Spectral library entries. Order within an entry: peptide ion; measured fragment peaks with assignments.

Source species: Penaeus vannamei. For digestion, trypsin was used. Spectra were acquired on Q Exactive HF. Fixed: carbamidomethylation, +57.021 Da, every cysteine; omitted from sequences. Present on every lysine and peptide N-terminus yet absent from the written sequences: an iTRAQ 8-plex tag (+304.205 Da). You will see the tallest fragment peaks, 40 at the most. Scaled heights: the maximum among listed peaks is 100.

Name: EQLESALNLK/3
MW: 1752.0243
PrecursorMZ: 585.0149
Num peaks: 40
101.0708 9 imm Q
102.0549 13 imm E
110.0713 13
136.0753 10
143.1011 13
145.0990 17
159.0914 12
163.1105 7
175.1187 7
199.0708 7
200.1394 8 LN-CO internal
201.1818 34
219.1923 36
228.1336 13 LN internal
253.0774 10
277.1176 9
281.6589 10
305.2087 17 tag ion
312.1544 7
338.2012 9
376.2461 9
418.2902 7
434.2505 23 b1
437.2333 14
451.3152 100 y1
491.2731 40
519.3016 7
562.3111 57 b2
564.3987 45 y2
661.4169 12 y3-NH3
675.3923 28 b3
677.4752 7
678.4403 33 y3
803.4188 24
804.4335 20 b4
873.4608 23 b5-H2O
891.4685 15 b5
944.4905 14 b6-H2O
962.5057 28 b6
1079.5123 13
Estimated confidence: 0.99

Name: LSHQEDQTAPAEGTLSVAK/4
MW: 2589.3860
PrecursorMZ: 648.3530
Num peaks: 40
139.0866 19
149.1166 15
157.0972 69
159.1139 5
169.0971 9
170.1175 100
201.1820 8
219.1922 11
270.1808 18
298.1397 13 PAE internal
305.2070 14
344.2638 4
355.1606 10 PAEG internal
361.2797 10
379.2904 26
404.2687 4
405.2697 70
418.2931 6 b1
426.2707 24
438.1990 11
451.3153 23 y1
479.3538 16
507.7578 6 b6++
522.3528 48 y2
571.7900 10 b7++
600.2991 5
613.3094 32 b8-H2O++
621.4209 10 y3
622.3156 14 b8++
635.8177 5
642.3886 4 b3
657.8314 26 b9++
708.4532 21 y4
741.8783 9 b11++
806.4026 5 b12++
834.9098 5 b13++
876.4310 5 b14-H2O++
1014.5127 5 b6
1296.6527 4 b9-H2O
1314.6558 14 b9
Estimated confidence: 0.99

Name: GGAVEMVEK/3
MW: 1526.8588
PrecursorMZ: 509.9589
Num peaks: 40
102.0550 29 imm E
104.0530 41 imm M
110.0713 41
136.0756 16
141.0930 10
143.0987 18
145.0983 23
147.1098 12
153.1072 11
157.0966 9
158.0804 13
159.1036 12
160.0874 18
163.1107 13
175.1189 22
201.1234 10 VE-CO internal
201.1819 52
203.1210 13
203.1831 13
219.1923 54
221.1939 18
229.1170 14 VE internal
244.1286 13
305.2089 24 tag ion
323.2169 15
419.2513 14 b2
442.2760 9
451.3142 83 y1
462.2950 11 a3
490.2892 68 b3
543.3237 12
561.3636 9 a4
562.3483 23 y2-H2O
580.3579 58 y2
589.3588 45 b4
614.3636 11
679.4300 23 y3
717.4015 10
718.3998 100 b5
849.4406 33 b6
Estimated confidence: 0.99